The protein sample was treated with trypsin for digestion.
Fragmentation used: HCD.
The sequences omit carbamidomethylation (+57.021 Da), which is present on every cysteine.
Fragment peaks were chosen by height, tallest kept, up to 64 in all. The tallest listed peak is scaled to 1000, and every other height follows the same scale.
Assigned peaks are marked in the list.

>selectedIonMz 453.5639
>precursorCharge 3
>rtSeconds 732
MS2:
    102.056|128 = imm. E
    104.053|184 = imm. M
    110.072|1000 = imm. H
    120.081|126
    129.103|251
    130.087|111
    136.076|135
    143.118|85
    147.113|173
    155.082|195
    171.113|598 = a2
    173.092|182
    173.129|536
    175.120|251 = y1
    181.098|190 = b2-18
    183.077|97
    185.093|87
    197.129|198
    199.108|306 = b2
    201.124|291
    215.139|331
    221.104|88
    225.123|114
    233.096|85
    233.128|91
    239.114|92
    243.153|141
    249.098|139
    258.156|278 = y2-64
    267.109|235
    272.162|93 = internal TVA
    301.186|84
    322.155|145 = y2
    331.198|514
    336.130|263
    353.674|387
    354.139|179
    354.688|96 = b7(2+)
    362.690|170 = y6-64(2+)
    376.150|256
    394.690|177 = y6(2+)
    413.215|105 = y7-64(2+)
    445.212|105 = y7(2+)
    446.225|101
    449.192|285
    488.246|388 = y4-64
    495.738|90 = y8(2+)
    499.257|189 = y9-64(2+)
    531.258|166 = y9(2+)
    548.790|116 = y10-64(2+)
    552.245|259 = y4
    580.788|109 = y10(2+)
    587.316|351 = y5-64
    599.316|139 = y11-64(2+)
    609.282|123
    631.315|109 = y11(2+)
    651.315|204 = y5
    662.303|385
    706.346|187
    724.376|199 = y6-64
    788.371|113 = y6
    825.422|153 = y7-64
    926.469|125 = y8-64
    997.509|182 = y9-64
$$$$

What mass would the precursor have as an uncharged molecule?
Using (m/z − 1.00728) × 3, the mass is 1357.670 Da.

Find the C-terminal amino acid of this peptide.
R (arginine).

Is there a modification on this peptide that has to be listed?
Reportable modification: yes; oxidation on M11.

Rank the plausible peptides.
PTVATTHVTEM(+15.99)R [99%]

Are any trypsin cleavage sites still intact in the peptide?
No, none.

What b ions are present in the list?
b2 and b7.

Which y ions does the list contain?
y1, y2, y4, y5, y6, y7, y8, y9, y10 and y11.